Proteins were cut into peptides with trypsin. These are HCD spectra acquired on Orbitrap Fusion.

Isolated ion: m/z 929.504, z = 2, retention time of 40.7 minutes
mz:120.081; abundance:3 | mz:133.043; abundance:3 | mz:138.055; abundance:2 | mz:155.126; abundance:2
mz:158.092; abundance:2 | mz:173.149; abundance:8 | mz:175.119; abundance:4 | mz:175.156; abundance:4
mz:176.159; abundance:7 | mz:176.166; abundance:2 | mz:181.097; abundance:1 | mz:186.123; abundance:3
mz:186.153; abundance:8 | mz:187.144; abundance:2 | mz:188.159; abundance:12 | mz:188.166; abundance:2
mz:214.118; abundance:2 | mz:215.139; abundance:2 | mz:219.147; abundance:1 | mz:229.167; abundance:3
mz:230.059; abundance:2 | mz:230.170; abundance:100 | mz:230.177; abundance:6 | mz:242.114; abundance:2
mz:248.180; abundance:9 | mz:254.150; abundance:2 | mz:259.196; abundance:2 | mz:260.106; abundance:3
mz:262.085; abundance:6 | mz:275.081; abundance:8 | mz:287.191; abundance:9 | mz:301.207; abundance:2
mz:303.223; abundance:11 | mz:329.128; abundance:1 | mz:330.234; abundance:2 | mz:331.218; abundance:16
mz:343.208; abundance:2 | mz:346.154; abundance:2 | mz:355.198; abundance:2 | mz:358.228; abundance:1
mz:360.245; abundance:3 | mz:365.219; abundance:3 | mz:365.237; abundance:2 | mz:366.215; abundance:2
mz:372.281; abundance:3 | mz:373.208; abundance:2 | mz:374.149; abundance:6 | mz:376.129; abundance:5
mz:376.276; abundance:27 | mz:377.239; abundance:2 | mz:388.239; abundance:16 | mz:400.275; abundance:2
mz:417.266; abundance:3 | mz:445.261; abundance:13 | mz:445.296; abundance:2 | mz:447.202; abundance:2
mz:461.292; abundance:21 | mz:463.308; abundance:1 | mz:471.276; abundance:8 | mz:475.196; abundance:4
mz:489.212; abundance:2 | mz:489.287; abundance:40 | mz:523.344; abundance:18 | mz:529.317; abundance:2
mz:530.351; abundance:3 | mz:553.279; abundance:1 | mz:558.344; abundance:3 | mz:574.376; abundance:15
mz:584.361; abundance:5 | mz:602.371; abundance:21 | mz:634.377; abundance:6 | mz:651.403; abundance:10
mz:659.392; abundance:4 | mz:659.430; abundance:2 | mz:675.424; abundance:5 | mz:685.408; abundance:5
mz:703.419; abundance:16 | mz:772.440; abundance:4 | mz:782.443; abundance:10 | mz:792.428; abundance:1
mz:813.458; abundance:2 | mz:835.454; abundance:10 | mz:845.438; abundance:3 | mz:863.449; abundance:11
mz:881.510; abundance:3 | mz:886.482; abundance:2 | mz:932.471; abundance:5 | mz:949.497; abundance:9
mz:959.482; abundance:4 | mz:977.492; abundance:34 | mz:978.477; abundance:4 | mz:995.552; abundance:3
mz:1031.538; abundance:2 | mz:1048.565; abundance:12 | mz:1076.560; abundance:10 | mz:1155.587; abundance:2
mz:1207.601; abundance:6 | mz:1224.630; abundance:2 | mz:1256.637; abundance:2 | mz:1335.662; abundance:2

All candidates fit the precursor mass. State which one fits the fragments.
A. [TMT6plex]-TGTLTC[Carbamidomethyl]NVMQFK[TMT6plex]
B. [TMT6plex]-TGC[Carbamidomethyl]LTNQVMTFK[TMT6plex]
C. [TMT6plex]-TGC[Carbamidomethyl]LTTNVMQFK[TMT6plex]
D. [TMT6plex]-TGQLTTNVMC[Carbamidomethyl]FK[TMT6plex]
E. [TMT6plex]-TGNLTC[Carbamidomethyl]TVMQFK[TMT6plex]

Choose A, [TMT6plex]-TGTLTC[Carbamidomethyl]NVMQFK[TMT6plex]. Count of matched b and y ions: 18 for A, 5 for B, 13 for C, 5 for D and 11 for E.

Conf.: 0.99
Fragment assignments: [(230.170, "intact tag"), (489.287, "b3"), (977.492, "b7"), (376.276, "y1"), (461.292, "a3"), (602.371, "b4"), (523.344, "y2"), (388.239, "b2"), (703.419, "b5"), (331.218, "b1"), (574.376, "a4"), (1048.565, "a8"), (303.223, "a1"), (863.449, "b6"), (782.443, "y4"), (835.454, "a6"), (1076.560, "b8"), (651.403, "y3"), (949.497, "a7"), (471.276, "b3-H2O"), (275.081, "internal C[Carbamidomethyl]N"), (374.149, "internal C[Carbamidomethyl]NV"), (1207.601, "b9"), (634.377, "y3-NH3"), (262.085, "internal TC[Carbamidomethyl]"), (675.424, "a5"), (685.408, "b5-H2O"), (376.129, "internal TC[Carbamidomethyl]N"), (584.361, "b4-H2O"), (959.482, "b7-H2O"), (475.196, "internal TC[Carbamidomethyl]NV"), (881.510, "y5"), (845.438, "b6-H2O"), (186.123, "internal NV-CO"), (995.552, "y6"), (260.106, "internal MQ"), (120.081, "immonium F"), (360.245, "a2"), (133.043, "immonium C(cam)"), (1335.662, "b10"), (187.144, "internal TL-CO"), (1155.587, "y7"), (215.139, "internal TL"), (214.118, "internal NV"), (489.212, "internal LTC[Carbamidomethyl]N"), (373.208, "internal GTLT"), (1256.637, "y8")]